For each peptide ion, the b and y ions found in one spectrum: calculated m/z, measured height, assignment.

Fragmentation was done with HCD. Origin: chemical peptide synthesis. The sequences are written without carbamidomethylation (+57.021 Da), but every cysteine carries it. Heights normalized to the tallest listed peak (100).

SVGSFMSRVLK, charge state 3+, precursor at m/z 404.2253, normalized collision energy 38
(147.113, 37) <y1>;(187.108, 24) <b2>;(260.197, 16) <y2>;(359.265, 4) <y3>
(367.223, 7) <y6++>;(440.757, 11) <y7++>;(484.273, 3) <y8++>;(512.784, 2) <y9++>
(515.366, 7) <y4>;(602.398, 81) <y5>;(609.270, 5) <b6>;(733.439, 100) <y6>
(880.507, 29) <y7>;(967.539, 2) <y8>;(1024.561, 3) <y9>

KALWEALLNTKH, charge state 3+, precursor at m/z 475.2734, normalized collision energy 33
(156.077, 100) <y1>;(193.113, 2) <y3++>;(200.139, 7) <b2>;(250.135, 6) <y4++>
(250.155, 2) <b4++>;(284.172, 20) <y2>;(306.677, 25) <y5++>;(313.223, 14) <b3>
(314.676, 9) <b5++>;(350.195, 5) <b6++>;(363.219, 12) <y6++>;(385.219, 22) <y3>
(398.737, 6) <y7++>;(499.262, 67) <y4>;(556.298, 8) <y9++>;(612.346, 68) <y5>
(612.840, 4) <y10++>;(628.345, 42) <b5>;(648.359, 4) <y11++>;(699.382, 77) <b6>
(725.430, 18) <y6>;(796.468, 16) <y7>;(812.466, 30) <b7>;(925.510, 8) <y8>
(1111.589, 2) <y9>

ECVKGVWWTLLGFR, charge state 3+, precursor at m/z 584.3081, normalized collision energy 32
(175.119, 10) <y1>;(246.650, 2) <y4++>;(290.081, 8) <b2>;(303.192, 2) <y5++>
(322.187, 5) <y2>;(379.209, 69) <y3>;(389.149, 4) <b3>;(430.210, 1) <b7++>
(492.293, 100) <y4>;(517.244, 1) <b4>;(523.250, 3) <b8++>;(573.774, 4) <b9++>
(574.265, 4) <b5>;(605.377, 73) <y5>;(673.334, 12) <b6>;(681.888, 2) <y11++>
(706.425, 83) <y6>;(731.422, 2) <y12++>;(859.413, 17) <b7>;(892.504, 20) <y7>
(1045.492, 4) <b8>;(1078.583, 2) <y8>;(1146.540, 4) <b9>;(1234.673, 1) <y10>
(1259.624, 1) <b10>

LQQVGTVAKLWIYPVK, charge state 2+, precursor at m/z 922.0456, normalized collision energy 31
(147.113, 58) <y1>;(242.150, 94) <b2>;(246.181, 10) <y2>;(343.234, 100) <y3>
(370.208, 77) <b3>;(469.277, 13) <b4>;(506.297, 57) <y4>;(619.381, 9) <y5>
(627.346, 9) <b6>;(687.911, 6) <y12++>;(801.474, 18) <y14++>;(805.461, 25) <y6>
(918.545, 12) <y7>;(1038.631, 13) <b10>;(1046.640, 16) <y8>;(1117.677, 29) <y9>
(1216.745, 22) <y10>;(1317.793, 17) <y11>;(1374.814, 75) <y12>;(1473.883, 33) <y13>
(1500.857, 8) <b13>;(1601.941, 17) <y14>

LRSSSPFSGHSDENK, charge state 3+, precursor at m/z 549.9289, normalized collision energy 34
(131.081, 2) <y2++>;(147.113, 22) <y1>;(261.156, 21) <y2>;(266.148, 3) <b5++>
(270.192, 3) <b2>;(314.674, 25) <b6++>;(357.224, 2) <b3>;(365.162, 16) <y6++>
(390.198, 7) <y3>;(393.672, 8) <y7++>;(431.725, 2) <b8++>;(437.188, 8) <y8++>
(444.257, 4) <b4>;(460.235, 2) <b9++>;(505.225, 7) <y4>;(528.765, 16) <b10++>
(531.289, 100) <b5>;(559.249, 4) <y10++>;(572.281, 10) <b11++>;(592.257, 27) <y5>
(602.765, 1) <y11++>;(628.341, 1) <b6>;(629.794, 39) <b12++>;(689.797, 2) <y13++>
(694.315, 25) <b13++>;(729.316, 13) <y6>;(751.337, 12) <b14++>;(775.410, 21) <b7>
(786.338, 14) <y7>;(862.442, 12) <b8>;(873.370, 23) <y8>;(919.463, 36) <b9>
(1020.438, 4) <y9>;(1056.522, 3) <b10>

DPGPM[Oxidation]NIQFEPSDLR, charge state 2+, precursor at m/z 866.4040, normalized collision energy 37
(175.119, 17) <y1>;(213.087, 5) <b2>;(270.108, 3) <b3>;(288.203, 100) <y2>
(367.161, 1) <b4>;(403.230, 2) <y3>;(490.262, 1) <y4>;(514.197, 4) <b5>
(587.315, 54) <y5>;(628.240, 3) <b6>;(716.357, 12) <y6>;(731.853, 1) <y12++>
(741.324, 3) <b7>;(863.426, 28) <y7>;(869.382, 1) <b8>;(991.484, 40) <y8>
(1104.568, 16) <y9>;(1218.611, 18) <y10>;(1365.647, 2) <y11>;(1462.699, 1) <y12>

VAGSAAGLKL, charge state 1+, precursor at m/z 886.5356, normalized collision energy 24
(260.197, 12) <y2>;(373.281, 6) <y3>;(430.302, 31) <y4>;(457.241, 16) <b6>
(501.340, 29) <y5>;(514.262, 30) <b7>;(572.377, 12) <y6>;(627.346, 100) <b8>
(659.409, 9) <y7>;(716.430, 30) <y8>;(755.441, 75) <b9>

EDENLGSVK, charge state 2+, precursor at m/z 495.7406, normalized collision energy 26
(147.113, 24) <y1>;(245.077, 9) <b2>;(246.181, 12) <y2>;(252.163, 1) <y5++>
(309.184, 1) <y6++>;(333.213, 16) <y3>;(373.706, 1) <y7++>;(374.119, 1) <b3>
(390.235, 100) <y4>;(431.219, 1) <y8++>;(488.162, 1) <b4>;(503.319, 34) <y5>
(601.246, 1) <b5>;(617.362, 32) <y6>;(745.300, 1) <b7>;(746.404, 23) <y7>
(861.431, 9) <y8>

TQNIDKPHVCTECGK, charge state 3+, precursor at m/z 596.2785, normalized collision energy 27
(147.113, 2) <y1>;(204.134, 2) <y2>;(230.114, 35) <b2>;(344.156, 7) <b3>
(364.165, 4) <y3>;(427.181, 2) <y7++>;(457.241, 2) <b4>;(467.741, 2) <b8++>
(493.208, 1) <y4>;(495.710, 1) <y8++>;(517.275, 1) <b9++>;(544.237, 8) <y9++>
(572.267, 2) <b5>;(594.255, 3) <y5>;(597.290, 1) <b10++>;(608.284, 15) <y10++>
(665.798, 30) <y11++>;(712.335, 2) <b12++>;(722.340, 19) <y12++>;(754.286, 8) <y6>
(779.361, 100) <y13++>;(792.351, 1) <b13++>;(820.861, 1) <b14++>;(843.390, 2) <y14++>
(853.354, 5) <y7>;(934.474, 1) <b8>;(990.413, 2) <y8>;(1087.466, 10) <y9>
(1330.588, 1) <y11>

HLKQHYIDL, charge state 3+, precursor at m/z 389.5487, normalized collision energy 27
(132.102, 72) <y1>;(247.129, 22) <y2>;(251.150, 45) <b2>;(322.685, 27) <b5++>
(404.217, 87) <b6++>;(460.759, 31) <b7++>;(518.272, 100) <b8++>;(644.363, 6) <b5>

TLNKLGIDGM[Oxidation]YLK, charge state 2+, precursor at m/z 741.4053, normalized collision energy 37
(147.113, 53) <y1>;(215.139, 100) <b2>;(260.197, 45) <y2>;(329.182, 26) <b3>
(423.260, 48) <y3>;(456.761, 3) <b9++>;(457.277, 15) <b4>;(570.361, 52) <b5>
(627.317, 44) <y5>;(740.466, 4) <b7>;(742.344, 27) <y6>;(855.428, 4) <y7>
(912.450, 80) <y8>;(1025.534, 49) <y9>;(1059.550, 6) <b10>;(1153.629, 13) <y10>

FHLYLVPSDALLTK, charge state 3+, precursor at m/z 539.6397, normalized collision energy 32
(147.113, 6) <y1>;(248.160, 12) <y2>;(281.145, 1) <b4++>;(285.135, 25) <b2>
(337.687, 1) <b5++>;(361.245, 11) <y3>;(398.219, 33) <b3>;(422.742, 100) <y8++>
(472.277, 1) <y9++>;(474.329, 5) <y4>;(545.366, 11) <y5>;(561.282, 39) <b4>
(660.393, 17) <y6>;(674.366, 73) <b5>;(747.425, 35) <y7>;(773.434, 19) <b6>
(844.477, 66) <y8>;(943.546, 1) <y9>